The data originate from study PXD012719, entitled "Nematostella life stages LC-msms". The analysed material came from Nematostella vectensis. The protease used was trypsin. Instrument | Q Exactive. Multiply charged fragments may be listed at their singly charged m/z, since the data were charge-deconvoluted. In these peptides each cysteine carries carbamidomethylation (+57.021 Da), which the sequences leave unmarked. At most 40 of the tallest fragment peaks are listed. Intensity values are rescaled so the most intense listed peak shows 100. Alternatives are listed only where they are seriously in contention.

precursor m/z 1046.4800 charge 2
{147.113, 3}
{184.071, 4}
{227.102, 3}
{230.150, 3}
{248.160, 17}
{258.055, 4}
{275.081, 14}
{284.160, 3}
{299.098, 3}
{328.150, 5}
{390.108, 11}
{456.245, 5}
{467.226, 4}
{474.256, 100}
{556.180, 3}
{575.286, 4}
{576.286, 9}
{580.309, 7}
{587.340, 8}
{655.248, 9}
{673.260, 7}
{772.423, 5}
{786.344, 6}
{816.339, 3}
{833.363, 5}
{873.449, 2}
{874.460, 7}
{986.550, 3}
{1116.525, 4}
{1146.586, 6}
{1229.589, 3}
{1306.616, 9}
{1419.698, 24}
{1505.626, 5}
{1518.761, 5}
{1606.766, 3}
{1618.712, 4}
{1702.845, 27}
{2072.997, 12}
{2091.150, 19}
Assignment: NCDPSVLCCTLNAIPETK, probability 99%
PTMs: only the fixed ones
Precursor error: +0.9 ppm
Cleavages seen: 12 of 17
From protein: Protein transport protein SEC24 (NEMVEDRAFT_v1g142809, A7T276)
Position in protein: 36-53
Organism: Nematostella vectensis
Observed mass: 2090.945 Da
Residues the ladder does not order: N1-C2, P4-S5, T10-L11, N12-A13, P15-E16
Fragment assignments: 147.113 is y1+, 227.102 is internal PE, 230.150 is y2-H2O+, 248.160 is y2+, 258.055 is b2-NH3+, 275.081 is b2+, 284.160 is internal PSV, 328.150 is internal PET, 390.108 is b3+, 456.245 is y4-H2O+, 474.256 is y4+, 556.180 is b5-H2O+, 587.340 is y5+, 655.248 is b6-H2O+, 673.260 is b6+, 772.423 is y7+, 786.344 is b7+, 986.550 is y9+, 1146.586 is y10+, 1306.616 is y11+, 1419.698 is y12+, 1505.626 is b13+, 1518.761 is y13+, 1618.712 is b14+, 1702.845 is y15+